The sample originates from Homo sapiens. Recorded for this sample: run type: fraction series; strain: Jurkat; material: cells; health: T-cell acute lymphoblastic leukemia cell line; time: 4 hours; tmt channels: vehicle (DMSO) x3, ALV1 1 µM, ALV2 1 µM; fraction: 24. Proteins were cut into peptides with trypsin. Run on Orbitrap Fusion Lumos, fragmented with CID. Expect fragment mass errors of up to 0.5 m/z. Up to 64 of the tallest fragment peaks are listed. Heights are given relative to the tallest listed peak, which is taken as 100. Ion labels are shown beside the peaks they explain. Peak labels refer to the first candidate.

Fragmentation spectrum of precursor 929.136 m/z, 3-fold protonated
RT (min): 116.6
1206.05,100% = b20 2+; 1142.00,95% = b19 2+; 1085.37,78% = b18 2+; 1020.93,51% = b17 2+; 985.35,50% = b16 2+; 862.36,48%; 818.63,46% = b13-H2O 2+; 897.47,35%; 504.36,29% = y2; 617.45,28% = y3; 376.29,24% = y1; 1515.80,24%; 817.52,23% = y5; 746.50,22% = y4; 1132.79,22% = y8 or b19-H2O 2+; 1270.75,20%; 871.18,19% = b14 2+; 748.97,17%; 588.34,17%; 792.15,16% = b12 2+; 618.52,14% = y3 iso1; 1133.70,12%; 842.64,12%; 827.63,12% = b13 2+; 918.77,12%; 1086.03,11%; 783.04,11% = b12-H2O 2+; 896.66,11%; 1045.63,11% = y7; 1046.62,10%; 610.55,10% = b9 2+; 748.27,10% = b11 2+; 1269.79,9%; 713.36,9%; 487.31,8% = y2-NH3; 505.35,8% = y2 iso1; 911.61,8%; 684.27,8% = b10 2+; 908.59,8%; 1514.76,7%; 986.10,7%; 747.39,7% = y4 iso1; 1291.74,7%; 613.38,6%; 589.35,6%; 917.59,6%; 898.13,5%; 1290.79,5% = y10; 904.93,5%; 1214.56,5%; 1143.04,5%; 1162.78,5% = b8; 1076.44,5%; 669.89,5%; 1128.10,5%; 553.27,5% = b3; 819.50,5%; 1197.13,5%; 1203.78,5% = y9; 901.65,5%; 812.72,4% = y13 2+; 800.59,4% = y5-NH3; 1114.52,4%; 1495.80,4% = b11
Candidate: (+229.16)-SHVSYETEGFESASLDAELQK(+229.16) 99%
Calculated monoisotopic mass: 2784.3860 Da; Bond coverage: 13 of 20; Species: Homo sapiens; Precursor neutral mass: 2784.386 Da